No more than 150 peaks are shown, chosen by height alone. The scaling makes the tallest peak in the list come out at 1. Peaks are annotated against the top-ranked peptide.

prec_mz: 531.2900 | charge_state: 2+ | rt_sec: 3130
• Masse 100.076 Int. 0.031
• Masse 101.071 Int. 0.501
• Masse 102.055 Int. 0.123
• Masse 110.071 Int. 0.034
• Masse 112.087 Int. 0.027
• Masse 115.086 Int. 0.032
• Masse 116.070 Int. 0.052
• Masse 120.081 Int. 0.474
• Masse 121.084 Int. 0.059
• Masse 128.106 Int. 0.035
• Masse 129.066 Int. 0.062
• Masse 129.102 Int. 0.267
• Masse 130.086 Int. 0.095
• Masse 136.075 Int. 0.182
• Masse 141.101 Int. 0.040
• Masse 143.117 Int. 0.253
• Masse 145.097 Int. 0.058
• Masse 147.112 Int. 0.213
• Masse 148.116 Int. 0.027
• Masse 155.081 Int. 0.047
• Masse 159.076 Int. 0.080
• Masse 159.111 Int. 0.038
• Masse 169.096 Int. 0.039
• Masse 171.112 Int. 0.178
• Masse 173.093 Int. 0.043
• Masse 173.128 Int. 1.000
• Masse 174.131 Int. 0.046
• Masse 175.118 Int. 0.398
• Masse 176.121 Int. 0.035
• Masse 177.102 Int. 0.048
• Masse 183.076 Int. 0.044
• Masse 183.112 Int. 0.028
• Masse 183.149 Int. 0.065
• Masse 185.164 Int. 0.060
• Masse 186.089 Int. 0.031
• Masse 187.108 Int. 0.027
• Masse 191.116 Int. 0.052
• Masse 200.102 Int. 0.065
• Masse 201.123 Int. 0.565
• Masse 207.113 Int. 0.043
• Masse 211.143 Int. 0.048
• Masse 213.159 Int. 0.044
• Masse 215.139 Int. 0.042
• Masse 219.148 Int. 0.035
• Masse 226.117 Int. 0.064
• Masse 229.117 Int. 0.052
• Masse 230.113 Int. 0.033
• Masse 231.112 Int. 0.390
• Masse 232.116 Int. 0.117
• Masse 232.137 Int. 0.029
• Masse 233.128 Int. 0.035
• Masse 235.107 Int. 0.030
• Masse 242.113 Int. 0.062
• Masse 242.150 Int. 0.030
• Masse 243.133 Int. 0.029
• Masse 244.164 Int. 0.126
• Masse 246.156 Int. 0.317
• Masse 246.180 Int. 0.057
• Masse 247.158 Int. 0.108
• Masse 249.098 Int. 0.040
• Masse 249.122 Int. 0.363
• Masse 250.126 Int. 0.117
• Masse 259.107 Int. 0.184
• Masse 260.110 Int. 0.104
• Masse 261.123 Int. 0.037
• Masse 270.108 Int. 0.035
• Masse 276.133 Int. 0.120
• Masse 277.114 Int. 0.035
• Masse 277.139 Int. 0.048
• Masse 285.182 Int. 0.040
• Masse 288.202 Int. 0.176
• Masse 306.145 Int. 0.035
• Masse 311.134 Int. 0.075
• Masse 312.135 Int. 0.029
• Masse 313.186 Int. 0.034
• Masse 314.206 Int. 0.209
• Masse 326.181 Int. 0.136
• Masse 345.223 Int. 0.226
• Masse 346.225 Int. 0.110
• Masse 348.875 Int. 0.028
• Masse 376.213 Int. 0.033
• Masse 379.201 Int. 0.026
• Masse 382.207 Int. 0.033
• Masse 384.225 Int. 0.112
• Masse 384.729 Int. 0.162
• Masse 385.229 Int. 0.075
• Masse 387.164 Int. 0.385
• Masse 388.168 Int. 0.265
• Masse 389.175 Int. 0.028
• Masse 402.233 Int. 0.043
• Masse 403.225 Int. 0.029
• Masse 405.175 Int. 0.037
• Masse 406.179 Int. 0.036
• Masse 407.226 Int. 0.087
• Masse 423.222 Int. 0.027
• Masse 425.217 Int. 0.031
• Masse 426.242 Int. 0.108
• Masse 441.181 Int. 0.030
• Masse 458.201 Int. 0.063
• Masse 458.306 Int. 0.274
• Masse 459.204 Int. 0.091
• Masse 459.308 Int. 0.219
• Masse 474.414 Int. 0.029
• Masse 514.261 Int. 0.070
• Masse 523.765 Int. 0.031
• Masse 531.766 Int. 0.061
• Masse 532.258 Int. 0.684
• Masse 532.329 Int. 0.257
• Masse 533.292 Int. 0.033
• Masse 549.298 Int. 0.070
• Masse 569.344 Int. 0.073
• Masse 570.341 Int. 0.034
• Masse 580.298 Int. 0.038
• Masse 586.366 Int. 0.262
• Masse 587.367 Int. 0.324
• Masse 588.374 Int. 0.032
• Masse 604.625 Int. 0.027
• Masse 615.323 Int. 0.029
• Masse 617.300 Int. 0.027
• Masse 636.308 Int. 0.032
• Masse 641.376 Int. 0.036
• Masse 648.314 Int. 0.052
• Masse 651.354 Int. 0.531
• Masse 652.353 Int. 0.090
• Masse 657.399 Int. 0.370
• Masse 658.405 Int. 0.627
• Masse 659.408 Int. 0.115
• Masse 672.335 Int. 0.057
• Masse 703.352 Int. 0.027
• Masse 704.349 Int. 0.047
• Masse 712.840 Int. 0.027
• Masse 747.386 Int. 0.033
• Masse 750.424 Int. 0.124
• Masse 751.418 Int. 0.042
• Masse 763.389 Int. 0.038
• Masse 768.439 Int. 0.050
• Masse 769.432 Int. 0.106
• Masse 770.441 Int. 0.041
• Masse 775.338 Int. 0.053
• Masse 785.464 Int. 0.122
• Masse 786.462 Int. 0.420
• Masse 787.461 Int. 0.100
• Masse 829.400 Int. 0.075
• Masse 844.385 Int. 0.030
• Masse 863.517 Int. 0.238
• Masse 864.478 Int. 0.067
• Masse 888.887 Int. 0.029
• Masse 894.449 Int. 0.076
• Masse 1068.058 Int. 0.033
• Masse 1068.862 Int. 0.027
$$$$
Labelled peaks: Q immonium 101.071, a1 102.055, R-NH3 immonium 112.087, F immonium 120.081, F immonium M+1 121.084, y1 175.118, y1 M+1 176.121, y2 246.156, y2 M+1 247.158, a2 249.122, a2 M+1 250.126, b2-H2O 259.107, b2 277.114, int AQL 313.186, y3 345.223, y3 M+1 346.225, b3-H2O 387.164, b3 405.175, b4-H2O 458.201, y4 458.306, y5-NH3 569.344, y5 586.366, y6 657.399, y7-NH3 768.439, y7 785.464
Candidate peptides:
* EFQAQLVAR - 99%
Mods: none | Error: -1.0 ppm | Matched intensity: 27% | Backbone bonds with an ion: 7 of 8 | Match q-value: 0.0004 | From protein: 5-amino-6-(5-phosphoribosylamino)uracil reductase (AXG93_1774s1330, A0A176W314) | Position in protein: 280-288 | Protein's organism: Marchantia polymorpha | Residues the ladder does not order: E1-F2

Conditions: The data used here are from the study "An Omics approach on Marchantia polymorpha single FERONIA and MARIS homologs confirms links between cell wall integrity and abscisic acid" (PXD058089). Sample species: Marchantia polymorpha. The sample: run type: fraction series; material: thallus with rhizoids; pooled conditions: Tak-1, Tak-2, Mpfer-1, Mpmri-1; extract: strong cation exchange fractionation; fraction: SCX fraction 6. Protein digestion was performed with trypsin. Data were collected with HCD fragmentation on Q Exactive Plus.